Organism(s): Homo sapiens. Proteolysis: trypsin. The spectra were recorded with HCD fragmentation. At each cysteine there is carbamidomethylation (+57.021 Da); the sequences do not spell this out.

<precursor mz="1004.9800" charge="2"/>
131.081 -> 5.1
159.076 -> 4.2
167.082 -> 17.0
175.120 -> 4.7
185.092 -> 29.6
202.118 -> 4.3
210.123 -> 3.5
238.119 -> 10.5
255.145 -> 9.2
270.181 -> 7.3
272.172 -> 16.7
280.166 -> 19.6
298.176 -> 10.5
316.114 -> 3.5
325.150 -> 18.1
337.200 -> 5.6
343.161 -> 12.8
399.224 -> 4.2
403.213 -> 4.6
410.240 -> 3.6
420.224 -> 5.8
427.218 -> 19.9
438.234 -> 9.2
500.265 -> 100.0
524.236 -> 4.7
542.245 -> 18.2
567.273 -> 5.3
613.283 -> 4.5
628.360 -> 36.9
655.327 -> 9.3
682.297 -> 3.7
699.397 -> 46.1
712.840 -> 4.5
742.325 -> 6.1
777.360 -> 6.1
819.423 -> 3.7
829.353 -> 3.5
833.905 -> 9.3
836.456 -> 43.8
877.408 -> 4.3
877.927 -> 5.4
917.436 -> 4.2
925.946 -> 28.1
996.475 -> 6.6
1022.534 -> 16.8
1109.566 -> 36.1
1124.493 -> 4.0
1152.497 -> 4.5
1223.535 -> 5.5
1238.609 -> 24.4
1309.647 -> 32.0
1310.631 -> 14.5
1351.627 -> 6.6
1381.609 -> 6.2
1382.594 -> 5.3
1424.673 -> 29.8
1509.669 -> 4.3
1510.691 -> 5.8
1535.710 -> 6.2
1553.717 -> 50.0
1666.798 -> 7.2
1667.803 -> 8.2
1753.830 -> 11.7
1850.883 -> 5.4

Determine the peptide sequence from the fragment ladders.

The neutral mass of the precursor (m/z 1004.9800, 2+) is 2007.945 Da.

The y ladder begins at 19.018 (water plus a proton) and is read from the C-terminus:
y1 175.120: +156.102 = R
y2 272.172: +97.052 = P
y3 403.213: +131.041 = M
y4 500.265: +97.052 = P
y5 628.360: +128.095 = K
y6 699.397: +71.037 = A
y7 836.456: +137.059 = H
y8 1022.534: +186.078 = W
y9 1109.566: +87.032 = S
y10 1238.609: +129.043 = E
y11 1309.647: +71.038 = A
y12 1424.673: +115.026 = D
y13 1553.717: +129.044 = E
y14 1666.798: +113.081 = L/I
y15 1753.830: +87.032 = S
y16 1850.883: +97.053 = P
Between the last y ion and the whole peptide (MH+): 158.07 = a gap, perhaps A + S, or G + T

The b ions, taken from the N-terminus, build up from a proton (1.007):
b2 159.076: +158.069 = a gap, perhaps A + S, or G + T
b4 343.161: +184.085 = a gap, perhaps P + S
b? 1381.609: +1038.448 = a gap that this step does not resolve

So far the sequence reads <158.069>PSLEDAESWHAKPMPR, with masses in place of the unread parts. L stands for leucine or isoleucine, which have the same mass.

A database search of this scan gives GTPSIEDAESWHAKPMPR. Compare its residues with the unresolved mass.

The gap of 158.069 is GT, calculated 158.069.
Total: 2007.947 Da calculated, 2007.945 Da from the precursor.

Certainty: 0.99
Peak identities: y1 (175.120); y2 (272.172); y3 (403.213); y4 (500.265); y5 (628.360); y6 (699.397); y7 (836.456); y8 (1022.534); y9 (1109.566); y10 (1238.609); y11 (1309.647); y11(2+) (655.327); y12 (1424.673); y12(2+) (712.840); y13 (1553.717); y13(2+) (777.360); y14 (1666.798); y14(2+) (833.905); y15 (1753.830); y16 (1850.883); y16(2+) (925.946); b2 (159.076); b4 (343.161); b13 (1381.609); y2-NH3 (255.145); y7-NH3 (819.423); y13-H2O (1535.710); y16-NH3(2+) (917.436); b3-H2O (238.119); b4-H2O (325.150); b5-H2O (438.234); b6-H2O (567.273); b7-H2O (682.297); a2 (131.081); parent-NH3(2+) (996.475); internal PS-H2O (167.082); internal PS (185.092); internal PSI-H2O (280.166); internal PSI (298.176); internal EDA (316.114); internal HAK (337.200); internal TPSI (399.224); internal PSIE (427.218); internal PSIED (542.245); internal PSIEDA (613.283); y14+i (1667.803)